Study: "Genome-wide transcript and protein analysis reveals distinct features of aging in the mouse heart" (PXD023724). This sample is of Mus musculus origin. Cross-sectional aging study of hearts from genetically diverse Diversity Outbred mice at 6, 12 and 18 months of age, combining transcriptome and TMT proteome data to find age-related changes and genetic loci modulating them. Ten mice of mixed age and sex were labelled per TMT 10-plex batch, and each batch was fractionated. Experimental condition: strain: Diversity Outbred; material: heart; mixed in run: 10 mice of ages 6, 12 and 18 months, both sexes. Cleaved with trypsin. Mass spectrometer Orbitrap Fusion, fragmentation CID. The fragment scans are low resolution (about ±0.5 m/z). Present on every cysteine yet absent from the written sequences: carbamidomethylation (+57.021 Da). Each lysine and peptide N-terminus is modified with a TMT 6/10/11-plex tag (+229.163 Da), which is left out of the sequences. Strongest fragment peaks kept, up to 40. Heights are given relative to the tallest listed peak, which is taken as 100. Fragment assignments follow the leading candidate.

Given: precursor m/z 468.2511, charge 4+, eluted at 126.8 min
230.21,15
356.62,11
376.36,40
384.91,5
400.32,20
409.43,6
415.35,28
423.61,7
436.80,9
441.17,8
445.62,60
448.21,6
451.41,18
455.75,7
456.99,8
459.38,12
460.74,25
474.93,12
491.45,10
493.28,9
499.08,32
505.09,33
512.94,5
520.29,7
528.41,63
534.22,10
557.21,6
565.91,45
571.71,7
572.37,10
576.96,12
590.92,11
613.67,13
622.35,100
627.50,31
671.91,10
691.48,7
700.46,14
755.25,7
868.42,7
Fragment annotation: 376.36 is y(1) +K, 491.45 is y(2) +D, 565.91 is y(7)²⁺, 622.35 is y(8)²⁺ +L, 671.91 is y(9)²⁺ +V, 700.46 is y(10)²⁺ +G, 400.32 is b(2) +VA, 528.41 is b(4) +AG, 627.50 is b(5) +V, 534.22 is b(8)²⁺ +LCE(ca), 590.92 is b(9)²⁺ +L, 691.48 is y(10)-H2O²⁺
Proposed sequence: VAAGVLCELAQDK plus a calcium ion in place of two protons (+37.947 Da), site not determined - 90%